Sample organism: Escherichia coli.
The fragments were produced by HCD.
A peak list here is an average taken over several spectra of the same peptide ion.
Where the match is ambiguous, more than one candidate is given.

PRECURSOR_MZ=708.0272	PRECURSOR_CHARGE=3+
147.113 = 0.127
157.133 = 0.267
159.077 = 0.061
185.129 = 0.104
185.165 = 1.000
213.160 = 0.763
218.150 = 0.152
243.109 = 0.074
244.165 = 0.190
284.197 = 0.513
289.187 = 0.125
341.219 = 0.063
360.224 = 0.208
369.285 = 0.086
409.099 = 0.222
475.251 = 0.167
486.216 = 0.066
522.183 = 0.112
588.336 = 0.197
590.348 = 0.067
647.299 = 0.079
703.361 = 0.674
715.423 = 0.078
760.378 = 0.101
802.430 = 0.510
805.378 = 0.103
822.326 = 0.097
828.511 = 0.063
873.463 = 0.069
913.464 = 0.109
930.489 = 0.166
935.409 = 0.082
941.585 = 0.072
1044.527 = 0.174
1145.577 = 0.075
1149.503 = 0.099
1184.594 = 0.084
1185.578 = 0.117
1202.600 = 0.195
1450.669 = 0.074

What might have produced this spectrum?
  LVAIGCFCIGTNQVDLDAAAK [confident, 99%]

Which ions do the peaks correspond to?
185.165 -> a2; 213.160 -> b2; 703.361 -> y7; 284.197 -> b3; 802.430 -> y8; 157.133 -> AI-CO internal; 360.224 -> y4; 588.336 -> y6; 1202.600 -> y12; 1044.527 -> y10; 475.251 -> y5; 930.489 -> y9; 218.150 -> y2; 147.113 -> y1; 289.187 -> y3; 1185.578 -> y12-NH3; 913.464 -> y9-NH3; 185.129 -> AI internal; 1184.594 -> y12-H2O; 1145.577 -> y11; 243.109 -> NQ internal; 341.219 -> VAIG internal; 159.077 -> GT internal